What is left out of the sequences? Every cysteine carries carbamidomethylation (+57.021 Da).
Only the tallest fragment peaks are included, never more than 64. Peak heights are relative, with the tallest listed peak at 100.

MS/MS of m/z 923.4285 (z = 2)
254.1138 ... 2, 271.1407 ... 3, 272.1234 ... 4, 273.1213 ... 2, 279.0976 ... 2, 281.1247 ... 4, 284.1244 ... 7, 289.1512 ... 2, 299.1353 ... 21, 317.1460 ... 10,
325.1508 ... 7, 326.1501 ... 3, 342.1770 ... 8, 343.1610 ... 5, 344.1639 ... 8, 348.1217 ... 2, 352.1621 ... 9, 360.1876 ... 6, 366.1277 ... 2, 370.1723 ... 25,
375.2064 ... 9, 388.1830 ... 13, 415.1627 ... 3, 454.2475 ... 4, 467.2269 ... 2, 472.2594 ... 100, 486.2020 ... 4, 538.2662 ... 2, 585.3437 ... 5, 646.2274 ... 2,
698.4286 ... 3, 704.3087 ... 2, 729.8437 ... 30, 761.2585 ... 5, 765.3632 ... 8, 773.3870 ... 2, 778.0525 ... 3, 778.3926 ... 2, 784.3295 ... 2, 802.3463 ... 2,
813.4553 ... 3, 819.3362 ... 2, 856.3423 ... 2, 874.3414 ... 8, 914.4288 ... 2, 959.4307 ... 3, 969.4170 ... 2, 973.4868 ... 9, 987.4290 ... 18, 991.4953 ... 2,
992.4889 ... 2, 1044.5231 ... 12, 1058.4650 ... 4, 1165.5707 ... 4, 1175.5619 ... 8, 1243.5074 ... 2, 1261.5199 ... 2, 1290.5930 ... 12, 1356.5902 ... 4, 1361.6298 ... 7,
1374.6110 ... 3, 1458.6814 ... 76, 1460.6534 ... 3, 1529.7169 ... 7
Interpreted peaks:
mz,ion
375.2064,y3 +PMK
472.2594,y4 +P
585.3437,y5 +L
698.4286,y6 +L
813.4553,y7 +D
973.4868,y8 +C
1044.5231,y9 +A
1175.5619,y10 +M
1290.5930,y11 +D
1361.6298,y12 +A
1458.6814,y13 +P
729.8437,y13²⁺
1529.7169,y14 +A
765.3632,y14²⁺
317.1460,b4
388.1830,b5 +A
802.3463,b9
1261.5199,b13
1374.6110,b14 +L
454.2475,y4-H2O
299.1353,b4-H2O
370.1723,b5-H2O
467.2269,b6-H2O
538.2662,b7-H2O
784.3295,b9-H2O
1243.5074,b13-H2O
1356.5902,b14-H2O
289.1512,a4
360.1876,a5
914.4288,p-H2O²⁺
284.1244,int(PAD)
415.1627,int(PADM)
486.2020,int(PADMA)
Peptide candidates:
1. ASGTAPADMACDLLPPMK	99%
Modified residues: only the fixed ones | Bonds covered: 12 of 17 | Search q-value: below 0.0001 | Protein match: histidine kinase (MXAN_0612, Q1DEP3) | Protein's organism: Myxococcus xanthus | Neutral mass: 1844.842 Da | Order not fixed by the main ion series: A1-T4, P16-K18

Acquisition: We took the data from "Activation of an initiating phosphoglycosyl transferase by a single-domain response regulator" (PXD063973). Species: Myxococcus xanthus DK 1622. Sample details: strain: DK1622 background; material: cells. The protease used was trypsin. Spectra were acquired by HCD fragmentation; the instrument was Orbitrap Exploris 480.